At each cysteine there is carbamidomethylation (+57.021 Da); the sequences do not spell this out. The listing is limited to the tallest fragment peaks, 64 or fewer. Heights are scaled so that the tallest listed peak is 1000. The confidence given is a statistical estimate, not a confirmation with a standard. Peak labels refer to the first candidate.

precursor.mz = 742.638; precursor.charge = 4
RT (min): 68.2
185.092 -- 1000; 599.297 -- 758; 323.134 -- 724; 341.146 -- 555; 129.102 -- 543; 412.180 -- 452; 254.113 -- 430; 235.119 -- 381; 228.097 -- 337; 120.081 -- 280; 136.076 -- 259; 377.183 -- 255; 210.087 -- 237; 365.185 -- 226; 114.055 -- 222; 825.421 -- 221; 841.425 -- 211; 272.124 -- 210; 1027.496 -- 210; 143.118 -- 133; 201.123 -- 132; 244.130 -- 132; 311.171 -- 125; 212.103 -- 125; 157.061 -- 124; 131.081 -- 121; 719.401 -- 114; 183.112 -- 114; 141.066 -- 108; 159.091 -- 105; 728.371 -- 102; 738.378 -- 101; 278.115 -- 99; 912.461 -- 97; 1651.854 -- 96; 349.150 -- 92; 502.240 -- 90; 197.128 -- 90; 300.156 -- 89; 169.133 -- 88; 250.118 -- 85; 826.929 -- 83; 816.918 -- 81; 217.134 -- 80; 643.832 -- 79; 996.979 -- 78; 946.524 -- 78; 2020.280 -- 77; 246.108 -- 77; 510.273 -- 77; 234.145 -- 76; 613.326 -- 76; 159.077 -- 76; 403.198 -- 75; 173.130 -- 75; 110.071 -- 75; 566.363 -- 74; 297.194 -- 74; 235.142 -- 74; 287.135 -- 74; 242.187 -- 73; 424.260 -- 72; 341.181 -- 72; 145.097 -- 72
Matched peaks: y2 = 234.15 | y3 = 365.19 | y4 = 502.24 | y5 = 599.30 | y5^2+ = 300.16 | y7 = 841.43 | y8 = 912.46 | y9 = 1027.50 | y13^2+ = 728.37 | y15^2+ = 825.42 | b1 = 114.06 | b2 = 185.09 | b3 = 272.12 | y1-H2O = 129.10 | b3-H2O = 254.11 | b4-H2O = 341.15 | b5-H2O = 412.18 | a3 = 244.13 | p-NH3^4+ = 738.38 | int AS-CO = 131.08 | int AS-H2O = 141.07 | int AS = 159.08 | int VT-CO = 173.13 | int VT-H2O = 183.11 | int VT = 201.12 | int ASS-H2O = 228.10 | int PH = 235.12 | int LK = 242.19 | int ASS = 246.11 | int NY-CO = 250.12 | int NY = 278.12 | int TAN = 287.14 | int ANY = 349.15 | int NYV = 377.18 | int PPPFA = 510.27 | H immonium = 110.07 | F immonium = 120.08 | Y immonium = 136.08
ID: (ac)-AASSAVTANYVLKPPPFALDALEPHMSK
Confidence: good, 90%
Mods: acetylation on the N-terminus
Elemental formula: C135H211N33O40S
Calculated mass: 2966.5212 Da
Backbone bonds with an ion: 12 of 27
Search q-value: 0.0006
Observed mass: 2966.523 Da
Order taken from the database: S4-K13, P16-L19, L22-E23, S27-K28

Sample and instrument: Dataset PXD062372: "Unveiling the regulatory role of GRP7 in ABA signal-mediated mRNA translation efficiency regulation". Sample species: Arabidopsis thaliana. Recorded for this sample: material: seedlings, 3 days old; strain: Col-0; genotype: pACTIN2::FLAG-eL18y transgenic; extract: anti-FLAG immunoprecipitate; method: in-gel digest, nanoLC-MS/MS Q Exactive. Protein cleavage by trypsin. Ion dissociation was performed by HCD.